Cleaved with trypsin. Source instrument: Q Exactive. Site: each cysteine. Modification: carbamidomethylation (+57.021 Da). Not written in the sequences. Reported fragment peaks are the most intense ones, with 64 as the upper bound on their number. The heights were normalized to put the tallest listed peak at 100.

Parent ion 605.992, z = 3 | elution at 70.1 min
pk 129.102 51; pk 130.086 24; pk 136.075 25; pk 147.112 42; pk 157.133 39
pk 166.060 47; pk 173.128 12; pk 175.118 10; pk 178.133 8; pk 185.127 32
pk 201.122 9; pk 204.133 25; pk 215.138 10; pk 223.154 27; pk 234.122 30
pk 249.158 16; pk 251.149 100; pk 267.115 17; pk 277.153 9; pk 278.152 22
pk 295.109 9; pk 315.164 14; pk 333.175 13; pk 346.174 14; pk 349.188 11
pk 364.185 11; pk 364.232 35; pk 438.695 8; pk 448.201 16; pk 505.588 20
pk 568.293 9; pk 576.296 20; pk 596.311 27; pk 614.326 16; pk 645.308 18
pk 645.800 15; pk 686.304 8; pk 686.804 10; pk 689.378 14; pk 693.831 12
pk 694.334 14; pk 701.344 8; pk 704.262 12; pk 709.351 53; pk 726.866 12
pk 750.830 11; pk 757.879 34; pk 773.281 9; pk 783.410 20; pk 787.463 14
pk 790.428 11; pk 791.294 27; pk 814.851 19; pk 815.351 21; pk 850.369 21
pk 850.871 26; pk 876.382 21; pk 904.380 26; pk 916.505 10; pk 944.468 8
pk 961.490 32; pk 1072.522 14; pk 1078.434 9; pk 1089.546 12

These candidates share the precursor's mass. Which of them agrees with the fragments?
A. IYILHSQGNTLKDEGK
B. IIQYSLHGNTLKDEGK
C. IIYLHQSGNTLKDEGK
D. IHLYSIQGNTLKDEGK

Answer: D

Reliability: confident
Interpreted peaks: 129.102 [y1-H2O], 130.086 [y1-NH3], 136.075 [immonium Y], 147.112 [y1], 204.133 [y2], 223.154 [a2], 251.149 [b2], 315.164 [y3-H2O], 333.175 [y3], 346.174 [LYS-H2O internal], 364.185 [LYS internal], 364.232 [b3], 448.201 [y4], 568.293 [y15+++], 576.296 [y5], 596.311 [b5-H2O], 614.326 [b5], 689.378 [y6], 726.866 [y13++], 783.410 [y14++], 790.428 [y7], 944.468 [y9-NH3], 961.490 [y9], 1072.522 [y10-NH3], 1089.546 [y10]